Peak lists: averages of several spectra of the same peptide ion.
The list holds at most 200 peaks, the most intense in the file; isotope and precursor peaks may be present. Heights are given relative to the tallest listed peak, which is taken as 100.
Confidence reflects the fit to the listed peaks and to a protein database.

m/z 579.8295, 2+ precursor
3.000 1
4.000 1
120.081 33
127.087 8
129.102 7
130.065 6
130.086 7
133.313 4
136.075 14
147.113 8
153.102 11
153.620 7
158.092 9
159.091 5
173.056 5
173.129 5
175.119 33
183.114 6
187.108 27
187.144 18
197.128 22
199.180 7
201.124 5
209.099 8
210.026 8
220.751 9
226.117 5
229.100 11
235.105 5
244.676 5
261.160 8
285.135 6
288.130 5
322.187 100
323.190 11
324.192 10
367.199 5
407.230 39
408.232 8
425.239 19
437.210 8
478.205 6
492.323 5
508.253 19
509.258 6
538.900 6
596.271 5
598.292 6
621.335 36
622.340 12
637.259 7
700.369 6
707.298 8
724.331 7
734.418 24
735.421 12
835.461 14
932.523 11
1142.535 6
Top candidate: Q[-17.0265]VLTLIADFR
Assignment confidence: 99%
Explained intensity: 54%; Bonds covered: 7 of 9; Source protein: Bifunctional glutamine synthetase adenylyltransferase/adenylyl-removing enzyme (glnE, P30870)
Assigned peaks: y2 = 322.19; b4-H2O = 407.23; y5 = 621.34; y1 = 175.12; imm. F = 120.08; y6 = 734.42; y4 = 508.25; b4 = 425.24; y7 = 835.46; y5 M+1 = 622.34; y6 M+1 = 735.42; y2 M+1 = 323.19; y1-NH3 = 158.09; y3 = 437.21; b4-H2O M+1 = 408.23; y4 M+1 = 509.26; a2 = 183.11

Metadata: The sample was sourced from Escherichia coli. Precursor fragmentation: HCD.